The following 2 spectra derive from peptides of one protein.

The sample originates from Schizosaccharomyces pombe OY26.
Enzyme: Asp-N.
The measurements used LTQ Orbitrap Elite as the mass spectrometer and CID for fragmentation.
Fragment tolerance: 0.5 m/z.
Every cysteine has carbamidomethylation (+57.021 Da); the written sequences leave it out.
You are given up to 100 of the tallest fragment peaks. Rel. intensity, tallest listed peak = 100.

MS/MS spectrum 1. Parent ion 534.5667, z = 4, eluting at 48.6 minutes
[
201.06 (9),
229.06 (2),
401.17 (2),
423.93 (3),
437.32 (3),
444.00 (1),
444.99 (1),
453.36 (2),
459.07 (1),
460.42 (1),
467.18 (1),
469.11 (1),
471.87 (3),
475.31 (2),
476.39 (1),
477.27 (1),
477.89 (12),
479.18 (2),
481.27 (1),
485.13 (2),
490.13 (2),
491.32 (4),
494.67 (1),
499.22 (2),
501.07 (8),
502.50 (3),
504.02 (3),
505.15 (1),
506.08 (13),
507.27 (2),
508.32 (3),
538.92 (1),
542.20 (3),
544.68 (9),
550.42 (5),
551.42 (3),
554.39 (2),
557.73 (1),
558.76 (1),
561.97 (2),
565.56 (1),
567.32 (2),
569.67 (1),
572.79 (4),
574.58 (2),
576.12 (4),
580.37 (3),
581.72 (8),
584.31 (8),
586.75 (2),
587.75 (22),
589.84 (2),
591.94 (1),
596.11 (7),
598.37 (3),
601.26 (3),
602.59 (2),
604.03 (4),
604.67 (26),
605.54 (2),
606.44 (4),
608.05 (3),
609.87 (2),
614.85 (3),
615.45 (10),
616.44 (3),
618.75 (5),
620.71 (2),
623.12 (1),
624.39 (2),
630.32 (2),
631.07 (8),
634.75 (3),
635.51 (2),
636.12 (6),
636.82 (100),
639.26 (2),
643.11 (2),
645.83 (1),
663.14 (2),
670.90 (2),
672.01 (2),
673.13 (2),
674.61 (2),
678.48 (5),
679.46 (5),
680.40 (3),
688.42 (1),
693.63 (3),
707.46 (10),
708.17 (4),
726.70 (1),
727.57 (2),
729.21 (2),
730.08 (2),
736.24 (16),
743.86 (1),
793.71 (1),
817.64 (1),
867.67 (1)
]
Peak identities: y3 +YVR = 437.32; y4 +L = 550.42; y5 +K = 678.48; y9^2+ = 574.58; y13^3+ = 544.68; y14^3+ +E = 587.75; y15^3+ +F = 636.82; a2 = 201.06
Ranked matches:
1) DLFEAKRKKNNIKLYVR, probability 0.99

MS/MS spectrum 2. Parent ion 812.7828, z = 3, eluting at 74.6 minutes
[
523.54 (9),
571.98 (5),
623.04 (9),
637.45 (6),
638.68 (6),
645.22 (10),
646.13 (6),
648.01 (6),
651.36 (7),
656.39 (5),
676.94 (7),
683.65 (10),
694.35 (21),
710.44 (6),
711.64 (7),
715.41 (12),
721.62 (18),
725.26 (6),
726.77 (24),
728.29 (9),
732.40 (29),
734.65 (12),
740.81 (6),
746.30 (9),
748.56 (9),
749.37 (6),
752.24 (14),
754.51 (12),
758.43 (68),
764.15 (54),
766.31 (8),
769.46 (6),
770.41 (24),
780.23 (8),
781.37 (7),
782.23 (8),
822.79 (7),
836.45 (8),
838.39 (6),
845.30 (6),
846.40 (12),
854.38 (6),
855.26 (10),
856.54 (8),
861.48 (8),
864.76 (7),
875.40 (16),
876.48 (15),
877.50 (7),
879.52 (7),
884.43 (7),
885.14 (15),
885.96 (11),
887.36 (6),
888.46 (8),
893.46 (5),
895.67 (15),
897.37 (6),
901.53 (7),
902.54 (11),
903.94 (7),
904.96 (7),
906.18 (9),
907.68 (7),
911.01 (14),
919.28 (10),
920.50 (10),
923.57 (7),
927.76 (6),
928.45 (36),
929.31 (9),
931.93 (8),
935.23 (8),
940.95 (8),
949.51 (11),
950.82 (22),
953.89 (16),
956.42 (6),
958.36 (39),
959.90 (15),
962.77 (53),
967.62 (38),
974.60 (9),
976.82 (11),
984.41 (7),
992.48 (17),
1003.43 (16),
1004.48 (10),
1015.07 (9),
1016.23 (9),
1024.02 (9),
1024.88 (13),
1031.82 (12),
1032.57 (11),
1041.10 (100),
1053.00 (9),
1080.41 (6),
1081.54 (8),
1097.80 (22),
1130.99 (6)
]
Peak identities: y8 = 875.40; y9 +K = 1003.43; y11^2+ +LK = 623.04; y17^2+ = 928.45; y20^2+ +NPK = 1097.80; b7 = 766.31; b8 +I = 879.52; b9 +I = 992.48; b18^2+ = 1024.02; b8-H2O = 861.48; y9 M+1 = 1004.48
Ranked matches:
1) EINPKSPIIAELKKKVEENGAE, probability 0.99

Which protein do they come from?
Heat shock protein 90 homolog (swo1, P41887).

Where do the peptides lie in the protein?
DLFEAKRKKNNIKLYVR (325-341), EINPKSPIIAELKKKVEENGAE (610-631).

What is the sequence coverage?
Sequence coverage is 6% (39 of 704 residues).